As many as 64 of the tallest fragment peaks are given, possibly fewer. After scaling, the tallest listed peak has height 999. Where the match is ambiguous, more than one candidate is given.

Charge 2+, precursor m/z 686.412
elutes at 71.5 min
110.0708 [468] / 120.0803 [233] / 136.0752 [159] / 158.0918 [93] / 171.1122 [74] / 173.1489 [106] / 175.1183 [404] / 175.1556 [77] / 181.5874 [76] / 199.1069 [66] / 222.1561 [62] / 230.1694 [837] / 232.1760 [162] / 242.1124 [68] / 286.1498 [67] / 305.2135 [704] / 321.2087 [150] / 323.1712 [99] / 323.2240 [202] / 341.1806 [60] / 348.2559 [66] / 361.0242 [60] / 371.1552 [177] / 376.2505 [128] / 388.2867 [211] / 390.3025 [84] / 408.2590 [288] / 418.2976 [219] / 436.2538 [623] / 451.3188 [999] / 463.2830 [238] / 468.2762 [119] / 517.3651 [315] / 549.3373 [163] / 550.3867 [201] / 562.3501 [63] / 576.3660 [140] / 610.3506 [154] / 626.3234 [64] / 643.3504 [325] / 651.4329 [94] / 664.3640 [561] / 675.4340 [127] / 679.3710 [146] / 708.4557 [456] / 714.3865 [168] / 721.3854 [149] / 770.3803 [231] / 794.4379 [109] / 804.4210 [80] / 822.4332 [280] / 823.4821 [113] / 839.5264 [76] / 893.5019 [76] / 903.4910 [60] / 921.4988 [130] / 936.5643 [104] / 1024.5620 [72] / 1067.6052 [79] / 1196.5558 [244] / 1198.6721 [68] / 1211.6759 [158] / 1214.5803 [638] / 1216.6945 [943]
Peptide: (tmtpro)-MLDGTVK(tmtpro), very strong
Mods: a TMTpro tag on the N-terminus and a TMTpro tag on K7; Calculated monoisotopic mass: 1370.8089 Da; Share of listed intensity explained: 37%; Bond coverage: 6 of 6; Measured neutral mass: 1370.809 Da
Peaks accounted for:
* 451.3188 = y1
* 305.2135 = cleaved tag
* 436.2538 = b1
* 664.3640 = b3
* 708.4557 = y4
* 408.2590 = a1
* 822.4332 = b5
* 550.3867 = y2
* 549.3373 = b2
* 721.3854 = b4
* 921.4988 = b6
* 823.4821 = y5
* 794.4379 = a5
* 936.5643 = y6
* 651.4329 = y3
* 804.4210 = b5-H2O
* 893.5019 = a6
* 903.4910 = b6-H2O

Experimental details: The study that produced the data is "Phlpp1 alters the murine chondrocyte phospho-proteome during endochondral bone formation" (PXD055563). The biological material was derived from Mus musculus. Experimental condition: material: chondrocytes; extract: total protein (unenriched); fraction: 11. Protease: trypsin. Acquired on Orbitrap Fusion Lumos.